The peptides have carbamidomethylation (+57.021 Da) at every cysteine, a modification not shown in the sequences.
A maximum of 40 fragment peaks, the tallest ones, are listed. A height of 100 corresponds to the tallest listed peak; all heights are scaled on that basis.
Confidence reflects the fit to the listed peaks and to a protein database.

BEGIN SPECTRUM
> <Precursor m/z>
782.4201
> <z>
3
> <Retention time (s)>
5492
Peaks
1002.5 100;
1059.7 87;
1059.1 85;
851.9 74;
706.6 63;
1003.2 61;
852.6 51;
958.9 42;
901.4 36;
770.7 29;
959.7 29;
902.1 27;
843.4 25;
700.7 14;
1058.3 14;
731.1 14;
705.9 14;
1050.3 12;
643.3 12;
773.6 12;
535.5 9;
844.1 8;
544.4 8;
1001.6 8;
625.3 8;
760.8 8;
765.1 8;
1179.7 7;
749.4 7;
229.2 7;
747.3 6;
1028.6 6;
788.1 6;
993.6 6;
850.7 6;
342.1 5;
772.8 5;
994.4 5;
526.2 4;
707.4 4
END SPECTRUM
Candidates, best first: {"VELSDVQNPAISITDNVLHFK(+6)": 0.90}
Molecular formula: C98[13C]6H167N27O34
Mass error: +0.6 ppm
Matched intensity: 57%
Cleavages seen: 9 of 20
Neutral mass: 2344.238 Da
Peak assignments: 229.2 b2+, 342.1 b3+, 526.2 b5-H2O+, 544.4 b5+, 625.3 b6-H2O+, 643.3 b6+, 700.7 y19-H2O+++ or y19-NH3+++, 706.6 y19+++, 731.1 y13++, 749.4 y20+++, 788.1 y14++, 843.4 y15-H2O++ or y15-NH3++, 851.9 y15++, 901.4 y16++, 958.9 y17++, 993.6 y18-H2O++, 1002.5 y18++, 1050.3 y19-H2O++, 1059.1 y19++, 1179.7 y10+

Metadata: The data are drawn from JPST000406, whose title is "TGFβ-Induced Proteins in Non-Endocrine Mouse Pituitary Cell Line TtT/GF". The sample comes from Mus musculus. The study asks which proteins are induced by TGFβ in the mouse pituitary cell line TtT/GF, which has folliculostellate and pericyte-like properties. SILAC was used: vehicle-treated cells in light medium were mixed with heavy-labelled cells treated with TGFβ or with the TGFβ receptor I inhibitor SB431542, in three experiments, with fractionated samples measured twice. The sample: strain: TtT/GF; material: cultured cells; silac mix: vehicle (light) and SB431542 TGFβ receptor I inhibitor (heavy); fraction: fraction 3. Peptides were generated by digestion with trypsin. Data were collected on LTQ Orbitrap. Expect fragment mass errors of up to 0.5 m/z.